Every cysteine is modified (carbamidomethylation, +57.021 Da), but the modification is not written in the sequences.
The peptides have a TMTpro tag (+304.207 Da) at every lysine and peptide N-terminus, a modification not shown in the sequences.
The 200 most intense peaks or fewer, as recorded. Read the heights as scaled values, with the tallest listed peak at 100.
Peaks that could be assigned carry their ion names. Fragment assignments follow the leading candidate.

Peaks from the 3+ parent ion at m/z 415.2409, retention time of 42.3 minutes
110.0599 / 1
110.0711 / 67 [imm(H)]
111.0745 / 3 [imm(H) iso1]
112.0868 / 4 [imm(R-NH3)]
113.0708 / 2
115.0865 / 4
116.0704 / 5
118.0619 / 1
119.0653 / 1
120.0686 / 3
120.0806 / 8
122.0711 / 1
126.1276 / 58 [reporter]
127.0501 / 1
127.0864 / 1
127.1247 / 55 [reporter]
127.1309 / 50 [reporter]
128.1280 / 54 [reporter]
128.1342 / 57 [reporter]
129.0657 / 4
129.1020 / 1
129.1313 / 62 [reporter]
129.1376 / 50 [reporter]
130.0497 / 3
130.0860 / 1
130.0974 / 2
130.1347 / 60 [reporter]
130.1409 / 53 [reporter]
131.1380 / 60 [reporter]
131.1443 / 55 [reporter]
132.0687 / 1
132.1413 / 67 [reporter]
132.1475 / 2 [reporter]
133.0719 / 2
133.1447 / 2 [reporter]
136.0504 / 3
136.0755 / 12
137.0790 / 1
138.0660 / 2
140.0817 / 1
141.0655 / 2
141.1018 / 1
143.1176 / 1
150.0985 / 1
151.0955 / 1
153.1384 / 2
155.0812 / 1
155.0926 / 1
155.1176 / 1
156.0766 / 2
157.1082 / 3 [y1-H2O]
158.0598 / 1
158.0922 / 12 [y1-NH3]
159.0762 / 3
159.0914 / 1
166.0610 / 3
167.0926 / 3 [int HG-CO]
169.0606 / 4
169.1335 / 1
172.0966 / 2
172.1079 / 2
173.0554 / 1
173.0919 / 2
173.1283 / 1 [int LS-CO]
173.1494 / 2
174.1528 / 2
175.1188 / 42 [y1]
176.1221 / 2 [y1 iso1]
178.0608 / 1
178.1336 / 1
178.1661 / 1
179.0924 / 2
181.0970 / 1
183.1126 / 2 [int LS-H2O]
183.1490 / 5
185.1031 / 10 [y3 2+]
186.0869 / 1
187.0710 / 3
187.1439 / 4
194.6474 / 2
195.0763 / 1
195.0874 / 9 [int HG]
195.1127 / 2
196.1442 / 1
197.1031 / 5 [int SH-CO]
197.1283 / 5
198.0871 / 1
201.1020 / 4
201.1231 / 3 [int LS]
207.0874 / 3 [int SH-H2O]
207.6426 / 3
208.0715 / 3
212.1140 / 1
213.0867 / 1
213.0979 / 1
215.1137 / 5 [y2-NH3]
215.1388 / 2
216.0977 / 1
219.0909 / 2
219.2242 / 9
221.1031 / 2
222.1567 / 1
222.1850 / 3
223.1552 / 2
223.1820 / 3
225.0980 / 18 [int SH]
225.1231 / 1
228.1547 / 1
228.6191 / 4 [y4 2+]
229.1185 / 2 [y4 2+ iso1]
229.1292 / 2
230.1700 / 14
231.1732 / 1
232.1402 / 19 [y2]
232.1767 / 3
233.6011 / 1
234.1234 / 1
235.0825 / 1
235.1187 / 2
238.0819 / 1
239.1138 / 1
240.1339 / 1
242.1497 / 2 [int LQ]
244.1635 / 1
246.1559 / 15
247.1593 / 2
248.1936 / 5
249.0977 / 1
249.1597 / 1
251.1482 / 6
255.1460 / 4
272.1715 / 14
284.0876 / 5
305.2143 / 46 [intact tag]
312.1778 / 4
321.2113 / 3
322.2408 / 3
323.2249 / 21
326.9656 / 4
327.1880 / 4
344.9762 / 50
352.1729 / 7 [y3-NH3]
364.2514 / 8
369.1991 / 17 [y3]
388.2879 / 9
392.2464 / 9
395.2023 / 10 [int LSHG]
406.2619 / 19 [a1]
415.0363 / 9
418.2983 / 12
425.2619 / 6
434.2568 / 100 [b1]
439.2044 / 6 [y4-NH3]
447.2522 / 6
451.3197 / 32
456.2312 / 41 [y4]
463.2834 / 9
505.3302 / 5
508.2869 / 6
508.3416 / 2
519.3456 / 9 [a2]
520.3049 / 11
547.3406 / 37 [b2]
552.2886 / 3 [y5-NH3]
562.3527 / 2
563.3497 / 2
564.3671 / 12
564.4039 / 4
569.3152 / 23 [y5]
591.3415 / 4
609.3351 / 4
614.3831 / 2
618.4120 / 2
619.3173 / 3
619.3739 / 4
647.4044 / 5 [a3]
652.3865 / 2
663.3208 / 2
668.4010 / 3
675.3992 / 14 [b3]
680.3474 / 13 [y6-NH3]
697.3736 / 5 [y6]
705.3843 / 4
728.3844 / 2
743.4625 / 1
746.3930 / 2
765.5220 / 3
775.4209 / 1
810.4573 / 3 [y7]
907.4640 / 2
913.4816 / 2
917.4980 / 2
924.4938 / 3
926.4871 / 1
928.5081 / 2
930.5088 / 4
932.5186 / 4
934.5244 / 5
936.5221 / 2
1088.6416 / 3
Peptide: ELQLSHGR
Probability: 0.99
Mods: only the fixed ones; Elemental formula: C47[13C]7H91N15[15N]2O16; Calculated mass: 1242.7005 Da; Explained intensity: 69%; Source protein: Germinal-center associated nuclear protein (Mcm3ap, Q9WUU9); Position in protein: 1794-1801; Protein's organism: Mus musculus; Neutral mass: 1242.701 Da

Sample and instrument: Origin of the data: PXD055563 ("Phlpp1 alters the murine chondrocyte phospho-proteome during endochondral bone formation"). The sample material stems from Mus musculus. The peptides result from digestion with trypsin. Measured on Orbitrap Fusion Lumos.